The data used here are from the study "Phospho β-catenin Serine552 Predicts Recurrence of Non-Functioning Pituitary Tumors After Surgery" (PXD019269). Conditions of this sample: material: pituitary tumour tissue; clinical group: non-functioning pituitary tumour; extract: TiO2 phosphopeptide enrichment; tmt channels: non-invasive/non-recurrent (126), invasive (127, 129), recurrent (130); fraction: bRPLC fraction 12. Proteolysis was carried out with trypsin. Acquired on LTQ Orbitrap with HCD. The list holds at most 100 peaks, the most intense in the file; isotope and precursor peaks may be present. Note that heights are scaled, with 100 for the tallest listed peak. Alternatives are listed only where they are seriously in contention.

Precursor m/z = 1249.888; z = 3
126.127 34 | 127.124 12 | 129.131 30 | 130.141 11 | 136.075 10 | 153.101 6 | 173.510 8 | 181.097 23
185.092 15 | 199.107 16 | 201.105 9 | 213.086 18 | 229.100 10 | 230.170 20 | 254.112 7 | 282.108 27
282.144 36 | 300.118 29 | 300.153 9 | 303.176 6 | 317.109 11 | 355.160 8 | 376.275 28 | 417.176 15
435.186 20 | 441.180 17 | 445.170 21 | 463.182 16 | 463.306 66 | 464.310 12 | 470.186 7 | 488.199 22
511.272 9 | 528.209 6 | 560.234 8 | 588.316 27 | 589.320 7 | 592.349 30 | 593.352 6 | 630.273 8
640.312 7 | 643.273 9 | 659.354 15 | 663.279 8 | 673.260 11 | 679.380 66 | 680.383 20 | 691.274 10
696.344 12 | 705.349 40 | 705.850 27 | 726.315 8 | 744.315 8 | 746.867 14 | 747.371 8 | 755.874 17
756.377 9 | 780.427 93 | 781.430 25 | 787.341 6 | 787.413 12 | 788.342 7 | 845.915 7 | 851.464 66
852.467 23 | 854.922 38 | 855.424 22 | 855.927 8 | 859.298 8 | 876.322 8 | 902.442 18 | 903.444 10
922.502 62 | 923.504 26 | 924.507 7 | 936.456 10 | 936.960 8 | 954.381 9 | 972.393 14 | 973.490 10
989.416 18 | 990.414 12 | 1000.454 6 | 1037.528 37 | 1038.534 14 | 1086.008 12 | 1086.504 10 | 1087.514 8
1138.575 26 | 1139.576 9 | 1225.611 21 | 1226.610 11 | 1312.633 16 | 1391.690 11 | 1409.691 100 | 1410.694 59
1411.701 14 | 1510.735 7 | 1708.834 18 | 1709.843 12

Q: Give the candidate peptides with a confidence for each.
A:
* SNDSTEQNLSDGTPMPDSYPTTPSSTDAATSESK(tmt), 99%

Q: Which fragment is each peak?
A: y1 (376.275); y2 (463.306); y3 (592.349); y4 (679.380); y5 (780.427); y6 (851.464); y7 (922.502); y8 (1037.528); y9 (1138.575); y10 (1225.611); y11 (1312.633); y12 (1409.691); y12++ (705.349); y13 (1510.735); y13++ (755.874); y15 (1708.834); y15++ (854.922); y16++ (936.456); y19++ (1086.008); b3 (317.109); b8 (876.322); b9 (989.416); y12-H2O (1391.690); y12-H2O++ (696.344); y13-H2O++ (746.867); y15-H2O++ (845.915); b8-NH3 (859.298); b9-NH3 (972.393); internal TP-H2O (181.097); internal PS (185.092); internal TP (199.107); internal PM-CO (201.105); internal PD (213.086); internal PM (229.100); internal PDS-H2O (282.108); internal PTT-H2O (282.144); internal PDS (300.118); internal PTT (300.153); internal PMPD (441.180); internal PDSY (463.182); internal PSSTD (488.199); internal PMPDS (528.209); internal PDSYP (560.234); internal PMPDSY (691.274); imm Y (136.075); intact tag (230.170); tag reporter (126.127); tag reporter (127.124); tag reporter (129.131); tag reporter (130.141); y2 M+1 (464.310); y3 M+1 (593.352); y4 M+1 (680.383); y12++ M+1 (705.850); y13-H2O++ M+1 (747.371); y13++ M+1 (756.377); y5 M+1 (781.430); y6 M+1 (852.467); y15++ M+1 (855.424); y15++ M+2 (855.927); y7 M+1 (923.504); y7 M+2 (924.507); y16++ M+1 (936.960); b9 M+1 (990.414); y8 M+1 (1038.534); y19++ M+1 (1086.504); y9 M+1 (1139.576); y10 M+1 (1226.610); y12 M+1 (1410.694); y12 M+2 (1411.701); y15 M+1 (1709.843)

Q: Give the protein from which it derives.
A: E3 ubiquitin-protein ligase HUWE1 (HUWE1, Q7Z6Z7), residues 2726 to 2759.

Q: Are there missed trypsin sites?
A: Zero.

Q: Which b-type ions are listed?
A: b3, b8 and b9.